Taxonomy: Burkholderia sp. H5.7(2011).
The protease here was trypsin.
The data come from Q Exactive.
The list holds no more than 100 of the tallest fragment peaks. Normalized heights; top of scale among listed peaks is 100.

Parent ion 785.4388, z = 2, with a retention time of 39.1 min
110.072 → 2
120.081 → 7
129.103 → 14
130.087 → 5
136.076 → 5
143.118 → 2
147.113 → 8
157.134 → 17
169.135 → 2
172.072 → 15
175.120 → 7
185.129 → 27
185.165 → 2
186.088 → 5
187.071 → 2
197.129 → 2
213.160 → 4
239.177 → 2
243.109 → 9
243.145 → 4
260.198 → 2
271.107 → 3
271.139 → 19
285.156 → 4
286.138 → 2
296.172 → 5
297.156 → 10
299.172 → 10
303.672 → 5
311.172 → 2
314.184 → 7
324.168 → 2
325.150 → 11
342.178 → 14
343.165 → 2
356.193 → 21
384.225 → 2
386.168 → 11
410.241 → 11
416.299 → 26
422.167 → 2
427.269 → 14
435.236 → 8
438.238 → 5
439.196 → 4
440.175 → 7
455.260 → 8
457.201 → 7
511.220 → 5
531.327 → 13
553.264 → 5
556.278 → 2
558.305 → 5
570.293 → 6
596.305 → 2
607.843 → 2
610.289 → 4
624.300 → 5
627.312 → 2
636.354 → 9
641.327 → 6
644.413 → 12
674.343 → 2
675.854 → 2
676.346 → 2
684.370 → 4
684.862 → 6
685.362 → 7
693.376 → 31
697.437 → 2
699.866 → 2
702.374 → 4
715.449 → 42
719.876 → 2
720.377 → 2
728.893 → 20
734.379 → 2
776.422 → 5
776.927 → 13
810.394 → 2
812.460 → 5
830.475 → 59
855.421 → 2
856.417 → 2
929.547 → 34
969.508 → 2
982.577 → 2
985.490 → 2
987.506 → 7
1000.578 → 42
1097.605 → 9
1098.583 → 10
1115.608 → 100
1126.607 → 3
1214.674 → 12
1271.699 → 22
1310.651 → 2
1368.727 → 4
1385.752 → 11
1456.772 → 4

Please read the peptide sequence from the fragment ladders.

Neutral precursor mass: 1568.863 Da, from m/z 785.4388 at charge 2+.

The y-ion series, read from the C-terminus, with a start of 19.018 (water plus a proton):
y1 147.113: +128.095 = K
y2 260.198: +113.085 = L/I
y3 416.299: +156.101 = R
y4 531.327: +115.028 = maybe D
y5 644.413: +113.086 = L/I
y6 715.449: +71.036 = A
y7 830.475: +115.026 = D
y8 929.547: +99.072 = V
y9 1000.578: +71.031 = A
y10 1115.608: +115.030 = D
y11 1214.674: +99.066 = V
y12 1271.699: +57.025 = G
y13 1385.752: +114.053 = N
y14 1456.772: +71.020 = A
Gap between the last y ion and the whole peptide (MH+): 113.10 = L/I

From the N-terminus, the b series, with one proton (1.007) as its origin:
b2 185.129: +184.122 = a gap that fits A + L/I (order open)
b3 299.172: +114.043 = N
b4 356.193: +57.021 = G
b5 455.260: +99.067 = V
b6 570.293: +115.033 = D
b7 641.327: +71.034 = A
b9 855.421: +214.094 = a gap that fits D + V (order open)

From these steps alone: LANGVDAVDAL[gap 115.028]RLK. L stands for leucine or isoleucine, which have the same mass.

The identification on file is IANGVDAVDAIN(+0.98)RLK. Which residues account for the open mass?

115.028 Da is N(+0.98), whose residues add up to 115.027.
Calculated mass 1568.852 Da; observed 1568.863 Da.

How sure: very high, 99%
Explained peaks:
1115.61  y10
830.48  y7
1000.58  y9
715.45  y6
929.55  y8
693.38  y13++
185.13  b2
416.30  y3
1271.70  y12
356.19  b4
728.89  y14++
271.14  int NGV
157.13  a2
172.07  int NG
129.10  y1-H2O
427.27  a5
342.18  int ANGV
776.93  precursor-NH3++
531.33  y4
1214.67  y11
644.41  y5
1385.75  y13
386.17  int NGVD
1098.58  y10-NH3
299.17  b3
636.35  y12++
1097.61  y10-H2O
243.11  int ANG
147.11  y1
455.26  b5
685.36  y13-NH3++ iso1
684.86  y13-NH3++
570.29  b6
641.33  b7
776.42  precursor-H2O++
438.24  b5-NH3
812.46  y7-H2O
553.26  b6-NH3
186.09  int AN
624.30  b7-NH3
130.09  y1-NH3
558.31  y10++
1368.73  y13-NH3
1456.77  y14
684.37  y13-H2O++
720.38  y14-NH3++
343.17  int GVDA
260.20  y2
982.58  y9-H2O
286.14  int VDA
187.07  int DA
607.84  y11++
855.42  b9